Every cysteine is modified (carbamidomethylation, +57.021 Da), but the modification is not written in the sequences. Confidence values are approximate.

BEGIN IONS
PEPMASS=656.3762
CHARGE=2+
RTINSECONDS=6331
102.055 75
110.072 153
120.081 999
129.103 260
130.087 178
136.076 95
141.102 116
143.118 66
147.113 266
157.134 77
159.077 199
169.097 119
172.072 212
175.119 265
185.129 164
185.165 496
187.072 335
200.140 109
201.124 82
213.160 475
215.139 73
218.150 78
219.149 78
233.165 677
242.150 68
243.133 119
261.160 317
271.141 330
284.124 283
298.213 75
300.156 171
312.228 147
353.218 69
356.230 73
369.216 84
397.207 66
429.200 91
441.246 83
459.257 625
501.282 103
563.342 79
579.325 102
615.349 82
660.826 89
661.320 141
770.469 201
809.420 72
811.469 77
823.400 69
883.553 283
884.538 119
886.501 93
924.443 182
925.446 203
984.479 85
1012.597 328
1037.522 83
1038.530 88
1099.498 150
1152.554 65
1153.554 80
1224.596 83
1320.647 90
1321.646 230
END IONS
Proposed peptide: DALELLRPWAK
Match confidence: very strong, 99%
Alternatives: none in contention
Matched intensity: 26%
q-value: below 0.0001
From protein: Tetratricopeptide repeat protein 39B (Ttc39b, Q8BYY4)
Residues: 88-98
Precursor neutral mass: 1310.738 Da
Residues the ladder does not order: D1-A2, L6-R7, P8-W9
Annotation: Imm-E (102.055) | y1-H2O (129.103) | y1-NH3 (130.087) | y1 (147.113) | a2 (159.077) | b2 (187.072) | y2-H2O (200.140) | y2-NH3 (201.124) | y2 (218.150) | b3 (300.156) | b4 (429.200) | y4 (501.282) | y9^2 (563.342) | y6 (770.469) | b7 (811.469) | y7 (883.553) | y8 (1012.597)

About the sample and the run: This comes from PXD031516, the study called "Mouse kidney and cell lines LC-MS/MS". Sampled organism(s): Mus musculus. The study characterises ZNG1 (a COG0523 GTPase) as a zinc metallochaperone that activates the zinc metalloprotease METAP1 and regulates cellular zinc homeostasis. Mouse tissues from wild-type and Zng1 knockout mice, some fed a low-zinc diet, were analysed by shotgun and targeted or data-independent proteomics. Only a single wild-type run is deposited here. Recorded for this sample: genotype: wild type. Digestion of the proteins employed trypsin. Fragment ions were generated by HCD.